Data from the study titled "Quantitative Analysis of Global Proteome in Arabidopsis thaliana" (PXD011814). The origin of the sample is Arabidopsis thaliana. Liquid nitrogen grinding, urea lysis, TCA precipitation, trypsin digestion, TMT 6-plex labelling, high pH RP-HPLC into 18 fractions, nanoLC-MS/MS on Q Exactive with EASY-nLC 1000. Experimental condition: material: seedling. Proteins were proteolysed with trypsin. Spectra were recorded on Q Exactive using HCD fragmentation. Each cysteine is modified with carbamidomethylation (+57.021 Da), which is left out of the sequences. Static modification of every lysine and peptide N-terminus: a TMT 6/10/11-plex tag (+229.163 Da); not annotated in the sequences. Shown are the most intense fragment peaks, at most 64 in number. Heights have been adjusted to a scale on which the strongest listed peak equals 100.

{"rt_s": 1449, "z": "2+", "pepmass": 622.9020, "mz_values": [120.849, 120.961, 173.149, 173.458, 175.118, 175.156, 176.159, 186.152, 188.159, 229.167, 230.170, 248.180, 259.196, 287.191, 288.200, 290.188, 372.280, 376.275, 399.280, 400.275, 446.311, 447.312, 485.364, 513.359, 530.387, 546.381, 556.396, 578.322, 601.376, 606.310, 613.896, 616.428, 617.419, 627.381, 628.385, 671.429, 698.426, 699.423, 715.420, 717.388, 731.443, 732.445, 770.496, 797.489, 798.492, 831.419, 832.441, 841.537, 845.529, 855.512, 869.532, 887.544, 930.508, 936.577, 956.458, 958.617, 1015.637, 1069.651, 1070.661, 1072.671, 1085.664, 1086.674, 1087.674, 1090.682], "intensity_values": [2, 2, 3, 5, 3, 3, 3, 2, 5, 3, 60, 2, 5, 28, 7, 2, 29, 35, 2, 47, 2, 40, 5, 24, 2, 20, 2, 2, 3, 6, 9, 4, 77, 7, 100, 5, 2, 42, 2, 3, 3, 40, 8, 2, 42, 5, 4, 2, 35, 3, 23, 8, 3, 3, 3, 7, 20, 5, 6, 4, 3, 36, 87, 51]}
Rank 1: GIIDAVAK - 99%
Modifications: only the fixed ones
Elemental formula: C51[13C]8H103N11[15N]2O15
Theoretical neutral mass: 1243.7906 Da
Precursor error: -0.9 ppm
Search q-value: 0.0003
Annotated peaks: 230.170 is intact tag, 259.196 is a_1, 287.191 is b_1, 372.280 is a_2, 376.275 is y_1, 400.275 is b_2, 447.312 is y_2, 485.364 is a_3, 513.359 is b_3, 546.381 is y_3, 613.896 is p-H2O^2+, 617.419 is y_4, 628.385 is b_4, 671.429 is a_5, 699.423 is b_5, 715.420 is y_5-NH3, 732.445 is y_5, 770.496 is a_6, 798.492 is b_6, 841.537 is a_7, 845.529 is y_6, 869.532 is b_7, 958.617 is y_7